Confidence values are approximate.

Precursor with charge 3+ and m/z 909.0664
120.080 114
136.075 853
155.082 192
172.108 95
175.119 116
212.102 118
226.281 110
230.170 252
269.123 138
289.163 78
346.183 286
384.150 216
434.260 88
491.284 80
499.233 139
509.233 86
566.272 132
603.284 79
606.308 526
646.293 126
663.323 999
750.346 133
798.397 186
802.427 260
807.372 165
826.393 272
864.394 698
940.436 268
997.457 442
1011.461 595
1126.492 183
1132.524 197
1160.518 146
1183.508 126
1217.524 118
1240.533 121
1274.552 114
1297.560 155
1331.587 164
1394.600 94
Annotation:
175.119  y1
289.163  y3
346.183  y4
566.272  y6
750.346  y8
807.372  y9
864.394  y10
1011.461  y11
1126.492  y12
1183.508  y13
1240.533  y14
1297.560  y15
1394.600  y16
434.260  b2
491.284  b3
606.308  b4
663.323  b5
826.393  b6
940.436  b7
997.457  b8
1160.518  b9
1274.552  b11
1331.587  b12
646.293  y7-NH3
798.397  a6
1132.524  a9
155.082  int. GP
212.102  int. GGP
269.123  int. GGGP
384.150  int. PGGGN(+0.98)
120.080  imm(F)
136.075  imm(Y)
230.170  intact tag
Peptide call: (+229.16)-GFGDGYNGYGGGPGGGN(+0.98)FGGSPGYGGGR
P(correct): 99%
Molecular formula: C116[13C]4H162N33[15N]O40
Calculated mass: 2724.1792 Da
Precursor mass error: -0.7 ppm
From protein: Heterogeneous nuclear ribonucleoproteins A2/B1 (HNRNPA2B1, P22626)
Residues: 239-266
Neutral mass: 2724.177 Da
Order taken from the database: G1-F2, S21-P22, G23-Y24

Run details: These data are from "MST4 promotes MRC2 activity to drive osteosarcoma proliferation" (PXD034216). The material is from Homo sapiens. Enzymatic digestion was performed using trypsin. Mass spectrometer Orbitrap Fusion, fragmentation HCD.